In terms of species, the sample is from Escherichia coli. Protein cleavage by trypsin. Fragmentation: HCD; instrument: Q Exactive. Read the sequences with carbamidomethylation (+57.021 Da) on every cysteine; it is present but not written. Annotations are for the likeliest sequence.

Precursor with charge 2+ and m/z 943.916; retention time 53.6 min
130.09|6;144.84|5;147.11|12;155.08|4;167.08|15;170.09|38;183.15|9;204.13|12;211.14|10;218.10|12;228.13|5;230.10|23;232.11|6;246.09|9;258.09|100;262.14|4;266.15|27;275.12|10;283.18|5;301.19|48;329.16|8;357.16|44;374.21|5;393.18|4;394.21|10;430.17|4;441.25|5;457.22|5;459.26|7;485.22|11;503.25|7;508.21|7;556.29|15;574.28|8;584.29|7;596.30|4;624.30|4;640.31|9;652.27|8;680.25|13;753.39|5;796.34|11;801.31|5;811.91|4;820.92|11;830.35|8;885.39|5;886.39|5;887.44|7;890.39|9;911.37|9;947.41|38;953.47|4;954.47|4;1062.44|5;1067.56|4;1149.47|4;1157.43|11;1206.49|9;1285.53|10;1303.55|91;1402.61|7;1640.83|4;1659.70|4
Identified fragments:
m/z 147.11: y1 +K
m/z 262.14: y2 +D
m/z 393.18: y3 +M
m/z 508.21: y4 +D
m/z 680.25: y6 +GD
m/z 890.39: y8 +PL
m/z 947.41: y9 +G
m/z 1062.44: y10 +D
m/z 1149.47: y11 +S
m/z 1206.49: y12 +G
m/z 1303.55: y13 +P
m/z 652.27: y13^2+
m/z 1402.61: y14 +V
m/z 1659.70: y16 +PC
m/z 830.35: y16^2+
m/z 228.13: b3 +AGV
m/z 485.22: b5 +PC
m/z 584.29: b6 +V
m/z 130.09: y1-17
m/z 1285.53: y13-18
m/z 457.22: a5
m/z 556.29: a6
m/z 357.16: int VPC
Likeliest peptide: AGVPCVPGSDGPLGDDMDK (99%)
Mods: only the fixed ones | Calculated mass: 1885.8186 Da | Measured neutral mass: 1885.817 Da | Residues the ladder does not order: A1-V3, P4-C5, P12-L13, G14-D15